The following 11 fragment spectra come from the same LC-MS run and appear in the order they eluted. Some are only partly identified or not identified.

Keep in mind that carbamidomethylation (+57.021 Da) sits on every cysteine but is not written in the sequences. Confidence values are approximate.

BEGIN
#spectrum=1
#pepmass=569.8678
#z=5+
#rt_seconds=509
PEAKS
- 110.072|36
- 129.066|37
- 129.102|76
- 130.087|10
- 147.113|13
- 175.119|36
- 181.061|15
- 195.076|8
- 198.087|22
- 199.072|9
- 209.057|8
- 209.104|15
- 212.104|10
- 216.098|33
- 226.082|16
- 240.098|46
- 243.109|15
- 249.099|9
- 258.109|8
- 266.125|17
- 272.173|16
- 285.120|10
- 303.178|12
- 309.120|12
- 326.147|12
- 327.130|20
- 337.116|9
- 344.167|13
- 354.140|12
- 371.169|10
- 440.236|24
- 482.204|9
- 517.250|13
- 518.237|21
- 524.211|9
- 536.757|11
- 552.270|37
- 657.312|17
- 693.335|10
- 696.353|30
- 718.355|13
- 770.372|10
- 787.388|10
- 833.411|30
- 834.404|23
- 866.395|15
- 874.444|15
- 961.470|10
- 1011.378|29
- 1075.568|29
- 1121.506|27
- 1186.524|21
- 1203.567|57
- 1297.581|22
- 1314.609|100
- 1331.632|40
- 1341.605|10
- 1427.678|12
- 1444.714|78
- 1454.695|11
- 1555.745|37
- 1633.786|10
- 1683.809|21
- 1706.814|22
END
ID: EQSQSQSQQNQQLQNQQHQQHQR, 99%
Formula: C111H177N45O44
Precursor mass error: +1.1 ppm
Explained peaks: 1314.609: y10-NH3; 1444.714: y11; 1203.567: y9; 240.098: b2-H2O; 1331.632: y10; 1555.745: y12-NH3; 110.072: Imm-H; 175.119: y1; 216.098: QS internal; 833.411: y6; 696.353: y5; 440.236: y3; 198.087: QS-H2O internal; 1683.809: y13-NH3; 327.130: b3-H2O; 266.125: QH internal; 243.109: QN internal; 1427.678: y11-NH3; 303.178: y2; 536.757: y8-NH3++; 371.169: QQN internal; 961.470: y7; 258.109: b2

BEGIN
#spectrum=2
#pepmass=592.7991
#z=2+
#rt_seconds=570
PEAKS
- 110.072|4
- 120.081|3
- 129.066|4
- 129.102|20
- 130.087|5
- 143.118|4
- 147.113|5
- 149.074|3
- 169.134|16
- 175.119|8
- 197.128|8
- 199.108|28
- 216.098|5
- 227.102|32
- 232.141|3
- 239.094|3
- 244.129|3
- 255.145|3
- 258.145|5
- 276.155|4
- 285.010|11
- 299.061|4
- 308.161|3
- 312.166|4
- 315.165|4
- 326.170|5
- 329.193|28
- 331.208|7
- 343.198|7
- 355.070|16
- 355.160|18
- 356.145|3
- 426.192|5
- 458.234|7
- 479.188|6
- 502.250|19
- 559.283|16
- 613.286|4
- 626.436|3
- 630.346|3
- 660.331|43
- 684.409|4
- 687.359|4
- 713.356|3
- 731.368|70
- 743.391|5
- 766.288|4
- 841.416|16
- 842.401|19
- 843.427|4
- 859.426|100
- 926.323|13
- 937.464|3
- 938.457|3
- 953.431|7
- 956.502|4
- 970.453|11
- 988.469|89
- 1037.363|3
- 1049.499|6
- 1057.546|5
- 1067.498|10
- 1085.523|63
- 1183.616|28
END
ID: VPEQATTEGPR, 99%
Formula: C49H81N15O19
Precursor mass error: +0.3 ppm
Explained peaks: 859.426: y8; 988.469: y9; 731.368: y7; 1085.523: y10; 660.331: y6; 227.102: PE internal; 199.108: PE-CO internal; 329.193: y3; 842.401: y8-NH3; 355.160: PEQ internal; 169.134: a2; 559.283: y5; 841.416: y8-H2O; 970.453: y9-H2O; 197.128: b2; 175.119: y1; 458.234: y4; 326.170: b3; 312.166: y3-NH3; 255.145: y2-NH3; 713.356: y7-H2O; 308.161: b3-H2O

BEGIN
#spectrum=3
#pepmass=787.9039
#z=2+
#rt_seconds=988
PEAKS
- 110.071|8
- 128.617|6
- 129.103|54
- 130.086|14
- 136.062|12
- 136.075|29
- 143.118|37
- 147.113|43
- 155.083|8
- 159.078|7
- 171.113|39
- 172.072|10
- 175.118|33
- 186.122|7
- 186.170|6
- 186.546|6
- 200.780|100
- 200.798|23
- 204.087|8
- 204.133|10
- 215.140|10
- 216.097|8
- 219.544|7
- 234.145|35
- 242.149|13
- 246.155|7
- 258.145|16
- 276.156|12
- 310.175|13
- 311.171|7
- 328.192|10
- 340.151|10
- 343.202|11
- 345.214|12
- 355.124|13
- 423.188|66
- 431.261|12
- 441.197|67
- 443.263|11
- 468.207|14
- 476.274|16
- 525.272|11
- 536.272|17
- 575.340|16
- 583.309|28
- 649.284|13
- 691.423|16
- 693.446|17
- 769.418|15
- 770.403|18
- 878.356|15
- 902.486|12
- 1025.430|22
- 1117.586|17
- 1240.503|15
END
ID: AVASESQNNVVTVEK, 99%
Formula: C65H111N19O26
Precursor mass error: -1.0 ppm
Explained peaks: 129.103: y1-H2O; 147.113: y1; 171.113: b2; 143.118: a2; 1117.586: y10; 258.145: y2-H2O; 575.340: y5; 476.274: y4; 130.086: y1-NH3; 242.149: b3; 902.486: y8; 276.156: y2; 311.171: b4-H2O

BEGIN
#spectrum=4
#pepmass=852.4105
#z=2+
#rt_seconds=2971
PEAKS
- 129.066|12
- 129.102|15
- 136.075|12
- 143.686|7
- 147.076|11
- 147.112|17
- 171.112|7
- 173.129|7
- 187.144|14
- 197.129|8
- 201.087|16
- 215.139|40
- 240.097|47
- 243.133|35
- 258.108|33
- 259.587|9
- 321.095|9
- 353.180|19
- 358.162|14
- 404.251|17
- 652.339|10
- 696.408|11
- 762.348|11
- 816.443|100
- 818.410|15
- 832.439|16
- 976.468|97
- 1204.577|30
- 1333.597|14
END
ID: EQLEDICPSLDASVK, 90%
Formula: C71H118N18O28S
Precursor mass error: -1.1 ppm
Explained peaks: 816.443: y8; 976.468: y9; 240.097: b2-H2O; 215.139: LE-CO internal; 243.133: LE internal; 258.108: b2; 1204.577: y11; 353.180: b3-H2O; 404.251: y4; 147.112: y1; 129.102: y1-H2O; 358.162: LED internal

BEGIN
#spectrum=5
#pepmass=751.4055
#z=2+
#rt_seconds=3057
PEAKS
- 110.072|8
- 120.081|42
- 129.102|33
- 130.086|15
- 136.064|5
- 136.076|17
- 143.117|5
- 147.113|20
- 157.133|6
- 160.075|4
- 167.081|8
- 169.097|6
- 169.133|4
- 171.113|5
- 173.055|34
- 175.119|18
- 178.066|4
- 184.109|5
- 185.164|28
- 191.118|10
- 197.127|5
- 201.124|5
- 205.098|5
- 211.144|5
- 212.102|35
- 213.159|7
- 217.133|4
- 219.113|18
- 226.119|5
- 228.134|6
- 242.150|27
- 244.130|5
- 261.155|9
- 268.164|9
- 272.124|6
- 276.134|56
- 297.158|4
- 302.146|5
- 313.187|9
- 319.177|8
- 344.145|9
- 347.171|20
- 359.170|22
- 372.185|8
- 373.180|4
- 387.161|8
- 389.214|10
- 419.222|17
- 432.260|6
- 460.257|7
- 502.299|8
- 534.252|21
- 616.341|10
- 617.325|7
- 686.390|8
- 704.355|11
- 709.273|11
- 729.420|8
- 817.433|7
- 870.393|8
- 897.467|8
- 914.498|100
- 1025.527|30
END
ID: AFGALQPLSNLNEK, 95%
Formula: C67H108N18O21
Precursor mass error: +1.9 ppm
Explained peaks: 914.498: y8; 276.134: b3; 120.081: Imm-F; 129.102: y1-H2O; 1025.527: y9-NH3; 242.150: LQ internal; 347.171: b4; 147.113: y1; 219.113: b2; 130.086: y1-NH3; 704.355: y6; 191.118: a2; 313.187: ALQ internal; 897.467: y8-NH3; 319.177: a4; 372.185: y3-H2O; 817.433: y7; 460.257: b5; 617.325: y5; 228.134: NL internal; 432.260: a5; 201.124: LS internal; 205.098: FG internal; 211.144: PL internal; 226.119: QP internal

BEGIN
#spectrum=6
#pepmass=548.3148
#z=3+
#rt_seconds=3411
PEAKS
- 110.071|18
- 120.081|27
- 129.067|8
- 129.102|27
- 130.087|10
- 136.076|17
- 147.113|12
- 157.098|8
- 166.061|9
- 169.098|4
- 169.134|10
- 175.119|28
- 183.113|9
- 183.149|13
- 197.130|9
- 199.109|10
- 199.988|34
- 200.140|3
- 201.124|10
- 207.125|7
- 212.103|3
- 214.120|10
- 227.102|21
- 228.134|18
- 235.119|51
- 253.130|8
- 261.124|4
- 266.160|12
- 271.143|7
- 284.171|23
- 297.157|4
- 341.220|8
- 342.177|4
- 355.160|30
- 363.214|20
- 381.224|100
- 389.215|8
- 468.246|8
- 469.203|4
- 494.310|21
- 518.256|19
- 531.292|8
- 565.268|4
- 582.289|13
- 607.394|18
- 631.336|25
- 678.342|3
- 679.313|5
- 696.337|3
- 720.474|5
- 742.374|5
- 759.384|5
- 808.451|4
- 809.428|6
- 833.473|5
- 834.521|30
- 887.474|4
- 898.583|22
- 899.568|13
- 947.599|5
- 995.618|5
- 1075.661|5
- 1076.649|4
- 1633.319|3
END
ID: AGVNPEQINLLLPHK, 99%
Formula: C74H123N21O21
Precursor mass error: +1.4 ppm
Explained peaks: 381.224: y3; 355.160: PEQ internal; 834.521: y7; 129.102: y1-H2O; 284.171: y2; 494.310: y4; 363.214: y3-H2O; 228.134: b3; 110.071: Imm-H; 607.394: y5; 582.289: PEQIN internal; 266.160: y2-H2O; 147.113: y1; 130.087: y1-NH3; 129.067: b2; 468.246: PEQI internal; 341.220: INL internal; 271.143: GVN internal; 809.428: b8; 1075.661: y9; 947.599: y8; 720.474: y6; 679.313: b7-NH3; 342.177: b4; 469.203: NPEQ internal; 696.337: b7; 200.140: a3

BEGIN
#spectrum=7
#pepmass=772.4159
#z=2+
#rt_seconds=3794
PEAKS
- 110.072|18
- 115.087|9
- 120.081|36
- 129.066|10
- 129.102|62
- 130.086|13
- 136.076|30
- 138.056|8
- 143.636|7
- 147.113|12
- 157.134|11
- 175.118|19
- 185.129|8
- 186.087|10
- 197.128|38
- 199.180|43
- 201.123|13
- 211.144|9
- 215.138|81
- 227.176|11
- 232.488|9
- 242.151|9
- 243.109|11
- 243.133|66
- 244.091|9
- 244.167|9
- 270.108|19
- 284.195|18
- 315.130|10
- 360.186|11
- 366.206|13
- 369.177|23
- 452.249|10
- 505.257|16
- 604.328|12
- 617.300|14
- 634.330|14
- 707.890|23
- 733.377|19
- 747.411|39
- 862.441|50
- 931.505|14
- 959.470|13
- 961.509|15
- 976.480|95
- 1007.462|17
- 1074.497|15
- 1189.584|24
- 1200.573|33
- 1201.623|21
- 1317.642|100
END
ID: ILGANVNDLIMNTR, 99%
Formula: C65H114N20O21S
Precursor mass error: -1.0 ppm
Explained peaks: 1317.642: y12; 976.480: y8; 862.441: y7; 199.180: a2; 747.411: y6; 1189.584: y10; 175.118: y1; 284.195: b3; 634.330: y5; 617.300: y5-NH3; 959.470: y8-NH3; 243.109: GAN internal; 227.176: b2; 452.249: b5-NH3

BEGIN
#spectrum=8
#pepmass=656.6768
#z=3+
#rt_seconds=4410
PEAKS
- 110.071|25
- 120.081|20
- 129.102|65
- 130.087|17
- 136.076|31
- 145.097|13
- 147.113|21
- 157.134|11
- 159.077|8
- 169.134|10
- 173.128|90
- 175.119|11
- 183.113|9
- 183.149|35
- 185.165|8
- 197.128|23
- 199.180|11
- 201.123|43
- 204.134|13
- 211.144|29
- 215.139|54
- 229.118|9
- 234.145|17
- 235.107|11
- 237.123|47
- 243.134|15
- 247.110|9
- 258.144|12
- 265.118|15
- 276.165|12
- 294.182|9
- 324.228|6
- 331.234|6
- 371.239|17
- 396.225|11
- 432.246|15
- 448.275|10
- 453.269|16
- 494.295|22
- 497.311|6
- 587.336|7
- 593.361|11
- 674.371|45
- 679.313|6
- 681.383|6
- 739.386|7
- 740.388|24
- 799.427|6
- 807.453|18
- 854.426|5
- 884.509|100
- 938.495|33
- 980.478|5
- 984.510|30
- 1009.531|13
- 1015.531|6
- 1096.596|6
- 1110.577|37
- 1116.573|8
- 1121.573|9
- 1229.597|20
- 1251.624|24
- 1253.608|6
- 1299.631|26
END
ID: ELLDMLHTHTTLDTLSK, 90%
Formula: C85H142N22O29S
Precursor mass error: +2.6 ppm
Explained peaks: 129.102: y1-H2O; 215.139: a2; 110.071: Imm-H; 740.388: y13-H2O++; 147.113: y1; 234.145: y2; 130.087: y1-NH3; 243.134: b2; 448.275: y4; 1116.573: y10; 1015.531: y9; 854.426: y15-H2O++
Probably co-isolated: IKSEMPLGQVPILEIDGK, 3+, precursor 656.36. Ions: 204.134: y2; 432.246: y4; 674.371: y6; 884.509: y8; 984.510: b9

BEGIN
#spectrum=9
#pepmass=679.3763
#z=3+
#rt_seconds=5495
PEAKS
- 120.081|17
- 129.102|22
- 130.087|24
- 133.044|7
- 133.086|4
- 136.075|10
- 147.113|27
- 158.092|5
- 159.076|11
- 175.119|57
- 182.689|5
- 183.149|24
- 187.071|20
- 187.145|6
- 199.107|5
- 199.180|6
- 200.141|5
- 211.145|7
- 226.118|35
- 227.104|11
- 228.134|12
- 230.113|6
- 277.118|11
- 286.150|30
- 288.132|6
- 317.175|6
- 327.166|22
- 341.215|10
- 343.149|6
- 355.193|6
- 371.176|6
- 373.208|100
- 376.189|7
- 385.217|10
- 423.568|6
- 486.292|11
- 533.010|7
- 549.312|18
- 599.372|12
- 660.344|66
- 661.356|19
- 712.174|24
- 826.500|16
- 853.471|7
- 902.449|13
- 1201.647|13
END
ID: GELPQTPICTLNILLPEK, 90%
Formula: C91H154N22O28S
Precursor mass error: +2.3 ppm
Explained peaks: 373.208: y3; 147.113: y1; 130.087: y1-NH3; 129.102: y1-H2O; 327.166: PQT internal; 187.071: b2; 826.500: y7; 599.372: y5; 486.292: y4; 159.076: a2; 341.215: LNI internal; 133.044: Imm-C(cam); 355.193: y3-H2O; 371.176: PIC internal

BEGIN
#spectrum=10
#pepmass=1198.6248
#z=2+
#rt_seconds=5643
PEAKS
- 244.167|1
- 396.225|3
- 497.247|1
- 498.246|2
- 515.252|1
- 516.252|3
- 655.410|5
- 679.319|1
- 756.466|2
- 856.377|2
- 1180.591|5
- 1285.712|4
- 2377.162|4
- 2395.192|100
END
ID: IAAPGIQCWNPAFDVTPANLIK, 60%
Explained peaks: 655.410: y6; 1285.712: y12; 756.466: y7

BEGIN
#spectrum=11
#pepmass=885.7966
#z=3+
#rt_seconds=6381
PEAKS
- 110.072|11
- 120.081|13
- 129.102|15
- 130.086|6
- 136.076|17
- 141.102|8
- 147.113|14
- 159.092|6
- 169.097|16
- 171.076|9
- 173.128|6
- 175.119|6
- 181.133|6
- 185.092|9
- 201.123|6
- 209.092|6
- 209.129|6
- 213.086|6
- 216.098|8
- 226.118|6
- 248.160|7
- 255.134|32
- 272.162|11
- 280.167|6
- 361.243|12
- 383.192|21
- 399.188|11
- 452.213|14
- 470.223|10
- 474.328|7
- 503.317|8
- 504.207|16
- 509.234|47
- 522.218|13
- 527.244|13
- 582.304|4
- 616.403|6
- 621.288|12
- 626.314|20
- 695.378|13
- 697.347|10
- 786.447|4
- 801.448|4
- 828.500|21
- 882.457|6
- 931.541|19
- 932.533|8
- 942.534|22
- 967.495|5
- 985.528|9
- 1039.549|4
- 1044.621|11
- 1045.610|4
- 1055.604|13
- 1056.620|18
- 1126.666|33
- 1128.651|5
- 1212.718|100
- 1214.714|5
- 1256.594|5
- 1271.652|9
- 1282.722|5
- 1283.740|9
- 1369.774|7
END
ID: EPETTVTDQTNNLPAISDLLGSLVK, 90%
Formula: C114H191N29O43
Precursor mass error: +1.1 ppm
Explained peaks: 1212.718: y12; 931.541: y9; 129.102: y1-H2O; 147.113: y1; 1044.621: y10; 272.162: AIS internal; 503.317: y5; 616.403: y6; 209.092: b2-H2O; 130.086: y1-NH3

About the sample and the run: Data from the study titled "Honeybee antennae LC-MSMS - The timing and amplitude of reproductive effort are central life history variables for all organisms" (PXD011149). The sample comes from Apis mellifera. Nurse bee antennae homogenized in liquid nitrogen, urea/thiourea/CHAPS lysis, trypsin digestion, high pH reversed-phase fractionation into 7 fractions; nano-LC-MS/MS on Q Exactive HF with EASY-nLC 1200; label-free quantification in PEAKS. The proteins underwent trypsin digestion.